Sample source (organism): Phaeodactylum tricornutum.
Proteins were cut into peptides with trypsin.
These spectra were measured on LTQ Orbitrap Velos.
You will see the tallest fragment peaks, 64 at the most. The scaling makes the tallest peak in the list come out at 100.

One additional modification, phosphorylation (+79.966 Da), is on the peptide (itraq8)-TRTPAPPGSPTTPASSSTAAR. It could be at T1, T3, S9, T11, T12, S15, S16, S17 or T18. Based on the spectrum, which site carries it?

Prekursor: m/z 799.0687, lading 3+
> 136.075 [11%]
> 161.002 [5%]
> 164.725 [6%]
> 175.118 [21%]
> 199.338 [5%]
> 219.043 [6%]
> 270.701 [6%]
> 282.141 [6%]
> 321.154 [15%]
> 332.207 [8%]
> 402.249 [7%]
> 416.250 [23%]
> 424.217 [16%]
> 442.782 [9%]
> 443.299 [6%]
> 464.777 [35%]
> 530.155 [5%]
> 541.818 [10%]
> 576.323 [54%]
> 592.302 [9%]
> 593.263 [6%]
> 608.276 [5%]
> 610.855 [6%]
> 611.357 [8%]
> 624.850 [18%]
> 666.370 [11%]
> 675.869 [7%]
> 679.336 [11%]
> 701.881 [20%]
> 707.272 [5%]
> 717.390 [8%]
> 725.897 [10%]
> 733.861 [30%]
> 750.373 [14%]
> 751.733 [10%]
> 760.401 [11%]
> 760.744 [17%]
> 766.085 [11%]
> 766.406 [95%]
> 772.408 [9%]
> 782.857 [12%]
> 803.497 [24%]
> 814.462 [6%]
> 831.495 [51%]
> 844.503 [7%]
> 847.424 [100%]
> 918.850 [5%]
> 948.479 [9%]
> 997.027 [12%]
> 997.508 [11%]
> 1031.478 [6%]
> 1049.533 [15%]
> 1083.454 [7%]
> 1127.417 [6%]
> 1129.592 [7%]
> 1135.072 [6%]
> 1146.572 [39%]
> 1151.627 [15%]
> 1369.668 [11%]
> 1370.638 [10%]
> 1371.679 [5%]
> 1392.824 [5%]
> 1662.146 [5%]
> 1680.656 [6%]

The observation of y11 at 1049.533 and y12 at 1146.572 is consistent with S9 and inconsistent with T11. ion(s): y10 at 948.479, y11 at 1049.533 and y12 at 1146.572 | fits: S9 | does not fit: T12. Looking at b5 2+ at 416.250, b6 2+ at 464.777 and b5 at 831.495, the match is with S9, not with T3. The position is S9, as in (itraq8)-TRTPAPPGS(ph)PTTPASSSTAAR.

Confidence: 0.99
Peak annotations: 847.424 = y9, 766.406 = prec-H3PO4 3+, 576.323 = b9-H3PO4 2+, 831.495 = b5, 1146.572 = y12, 464.777 = b6 2+, 733.861 = y16-H3PO4 2+, 803.497 = a5, 416.250 = b5 2+, 175.118 = y1, 624.850 = b10-H3PO4 2+, 424.217 = y9 2+, 1151.627 = b9-H3PO4, 1049.533 = y11, 750.373 = y8, 782.857 = y16 2+, 1369.668 = y15-H3PO4, 679.336 = y7, 541.818 = b8 2+, 725.897 = b12-H3PO4 2+, 592.302 = y6, 948.479 = y10, 332.207 = b3 2+, 1031.478 = b18-NH3 2+, 814.462 = b5-NH3